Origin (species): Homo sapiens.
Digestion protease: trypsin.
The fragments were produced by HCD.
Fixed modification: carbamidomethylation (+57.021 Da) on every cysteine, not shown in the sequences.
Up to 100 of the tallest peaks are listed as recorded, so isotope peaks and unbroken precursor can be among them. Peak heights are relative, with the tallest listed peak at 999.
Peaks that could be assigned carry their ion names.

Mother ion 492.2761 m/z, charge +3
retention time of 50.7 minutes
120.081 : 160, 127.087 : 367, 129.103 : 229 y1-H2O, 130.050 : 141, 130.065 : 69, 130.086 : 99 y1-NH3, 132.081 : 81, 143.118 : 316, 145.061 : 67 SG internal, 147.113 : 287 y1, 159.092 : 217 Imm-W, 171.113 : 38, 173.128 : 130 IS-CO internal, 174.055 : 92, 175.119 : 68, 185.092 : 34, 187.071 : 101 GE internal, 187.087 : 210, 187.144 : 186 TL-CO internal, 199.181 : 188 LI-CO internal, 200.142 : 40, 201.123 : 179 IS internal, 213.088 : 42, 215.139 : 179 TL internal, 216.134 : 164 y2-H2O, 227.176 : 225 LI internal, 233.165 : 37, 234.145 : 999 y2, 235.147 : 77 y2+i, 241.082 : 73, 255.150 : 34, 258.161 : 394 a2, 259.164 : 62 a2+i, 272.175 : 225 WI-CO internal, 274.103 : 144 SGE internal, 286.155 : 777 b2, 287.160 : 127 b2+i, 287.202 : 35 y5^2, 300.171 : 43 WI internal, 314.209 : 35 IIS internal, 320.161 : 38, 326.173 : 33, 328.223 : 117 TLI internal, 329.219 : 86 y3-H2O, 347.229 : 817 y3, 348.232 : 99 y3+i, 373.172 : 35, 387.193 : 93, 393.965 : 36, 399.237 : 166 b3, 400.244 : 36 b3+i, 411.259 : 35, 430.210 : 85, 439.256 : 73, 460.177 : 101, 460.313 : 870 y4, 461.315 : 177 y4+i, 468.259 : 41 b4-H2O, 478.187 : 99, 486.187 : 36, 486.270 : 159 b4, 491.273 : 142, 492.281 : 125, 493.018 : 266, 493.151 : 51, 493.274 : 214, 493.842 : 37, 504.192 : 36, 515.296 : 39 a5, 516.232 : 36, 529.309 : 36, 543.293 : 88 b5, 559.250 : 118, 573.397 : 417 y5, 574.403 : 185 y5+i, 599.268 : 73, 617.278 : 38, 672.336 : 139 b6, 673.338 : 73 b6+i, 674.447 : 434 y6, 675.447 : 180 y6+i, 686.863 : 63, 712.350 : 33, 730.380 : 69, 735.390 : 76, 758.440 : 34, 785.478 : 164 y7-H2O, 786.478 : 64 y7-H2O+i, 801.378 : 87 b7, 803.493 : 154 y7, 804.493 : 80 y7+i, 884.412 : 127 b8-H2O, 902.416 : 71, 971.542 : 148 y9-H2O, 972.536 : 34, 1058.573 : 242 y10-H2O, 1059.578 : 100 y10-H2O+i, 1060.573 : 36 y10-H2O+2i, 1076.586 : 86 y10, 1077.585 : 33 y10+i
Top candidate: VWISGEETLIISK (prob. 99%)
Mods: none; Elemental formula: C68H111N15O21; Precursor error: -1.0 ppm; Bonds covered: 11 of 12; Protein's organism: Homo sapiens; Precursor neutral mass: 1473.806 Da; Order not shown by the fragments: V1-W2